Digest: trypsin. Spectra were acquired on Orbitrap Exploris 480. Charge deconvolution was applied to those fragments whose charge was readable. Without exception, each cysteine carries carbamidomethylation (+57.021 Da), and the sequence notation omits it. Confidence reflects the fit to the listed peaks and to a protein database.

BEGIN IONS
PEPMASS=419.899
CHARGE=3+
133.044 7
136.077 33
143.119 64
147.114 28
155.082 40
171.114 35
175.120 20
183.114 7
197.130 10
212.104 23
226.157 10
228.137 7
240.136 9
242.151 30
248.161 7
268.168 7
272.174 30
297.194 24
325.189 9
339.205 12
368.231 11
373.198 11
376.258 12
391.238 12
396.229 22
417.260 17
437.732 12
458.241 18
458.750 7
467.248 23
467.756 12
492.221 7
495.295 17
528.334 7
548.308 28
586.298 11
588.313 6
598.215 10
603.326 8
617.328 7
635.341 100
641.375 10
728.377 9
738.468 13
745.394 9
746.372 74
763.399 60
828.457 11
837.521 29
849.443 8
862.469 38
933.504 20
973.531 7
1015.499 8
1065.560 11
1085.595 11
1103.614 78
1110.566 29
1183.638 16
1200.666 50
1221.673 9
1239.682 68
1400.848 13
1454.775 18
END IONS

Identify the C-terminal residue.
Lysine (K).

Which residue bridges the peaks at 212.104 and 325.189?
Observed difference: 113.085. Matching residue: leucine or isoleucine (L/I). Residue mass: 113.084.

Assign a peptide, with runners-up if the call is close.
GPGLAVQSGDKTK
Posterior probability: 99%

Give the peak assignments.
y1 147.114, y2 248.161, y3 376.258, y5 548.308, y6 635.341, y7 763.399, y8 862.469, y9 933.504, y11 1103.614, y12 1200.666, b2 155.082, b3 212.104, b4 325.189, b5 396.229, b6 495.295, y6-H2O 617.328, y7-H2O 745.394, y7-NH3 746.372, y7-H2O 2+ 373.198, y11-H2O 1085.595, y12-NH3 1183.638, a4 297.194, a5 368.231, internal GL-CO 143.119, internal GL 171.114, internal VQ 228.137, internal GLA 242.151, internal PGL 268.168, internal PGLA 339.205

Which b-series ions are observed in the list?
b2, b3, b4, b5 and b6.

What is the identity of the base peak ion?
m/z 635.341 is y6: the last 6 residues (SGDKTK), charge 1+.

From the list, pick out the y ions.
y1, y2, y3, y5, y6, y7, y8, y9, y11 and y12.